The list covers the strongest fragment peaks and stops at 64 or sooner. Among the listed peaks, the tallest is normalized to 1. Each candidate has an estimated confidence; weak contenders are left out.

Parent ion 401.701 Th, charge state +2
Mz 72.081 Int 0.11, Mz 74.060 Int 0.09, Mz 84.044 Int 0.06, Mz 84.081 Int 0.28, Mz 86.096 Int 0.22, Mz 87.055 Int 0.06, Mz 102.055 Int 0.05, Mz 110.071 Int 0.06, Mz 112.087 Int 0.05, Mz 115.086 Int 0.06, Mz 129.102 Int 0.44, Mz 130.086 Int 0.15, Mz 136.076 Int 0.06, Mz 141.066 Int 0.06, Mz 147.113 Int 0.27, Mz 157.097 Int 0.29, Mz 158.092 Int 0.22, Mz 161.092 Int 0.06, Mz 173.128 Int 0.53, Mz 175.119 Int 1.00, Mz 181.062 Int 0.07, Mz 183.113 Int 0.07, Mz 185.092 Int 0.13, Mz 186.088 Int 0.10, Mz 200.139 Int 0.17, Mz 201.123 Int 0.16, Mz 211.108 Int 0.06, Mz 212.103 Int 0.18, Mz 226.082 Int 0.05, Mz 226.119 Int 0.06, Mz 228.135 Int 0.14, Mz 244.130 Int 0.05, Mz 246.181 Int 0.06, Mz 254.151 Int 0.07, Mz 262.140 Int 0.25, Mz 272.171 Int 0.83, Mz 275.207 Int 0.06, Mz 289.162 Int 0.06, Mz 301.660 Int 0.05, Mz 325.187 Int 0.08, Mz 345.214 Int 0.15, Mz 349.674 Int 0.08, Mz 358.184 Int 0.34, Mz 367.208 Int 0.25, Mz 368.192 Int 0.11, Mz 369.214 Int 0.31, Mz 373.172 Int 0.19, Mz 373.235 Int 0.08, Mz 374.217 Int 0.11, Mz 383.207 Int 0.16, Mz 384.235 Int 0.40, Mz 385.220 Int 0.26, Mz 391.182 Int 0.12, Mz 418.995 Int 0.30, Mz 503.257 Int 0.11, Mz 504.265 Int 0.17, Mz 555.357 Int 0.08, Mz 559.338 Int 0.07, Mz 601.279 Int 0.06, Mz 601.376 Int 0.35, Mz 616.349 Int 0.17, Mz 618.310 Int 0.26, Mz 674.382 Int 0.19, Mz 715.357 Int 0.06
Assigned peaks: {"147.113": "y1 +K", "262.140": "y2 +D", "391.182": "y3 +E", "504.265": "y4 +I", "618.310": "y5 +N", "715.357": "y6 +P", "358.184": "y6^2", "185.092": "b2 +SP", "129.102": "y1-18", "130.086": "y1-17", "244.130": "y2-18", "373.172": "y3-18", "601.279": "y5-17", "349.674": "y6-17^2", "157.097": "a2", "325.187": "internal PNI", "84.044": "imm E-18", "84.081": "imm K-17", "86.096": "imm L/I", "87.055": "imm N", "102.055": "imm E"}
Possible sequences: {"SPNIEDK": "very high"}
Modified residues: none | Molecular formula: C33H55N9O14 | Calculated mass: 801.3868 Da | Matched intensity: 32% | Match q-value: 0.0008 | Precursor neutral mass: 801.387 Da

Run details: Sample details: organism: Saccharomyces cerevisiae. Cleaved with trypsin. Fragmentation | HCD.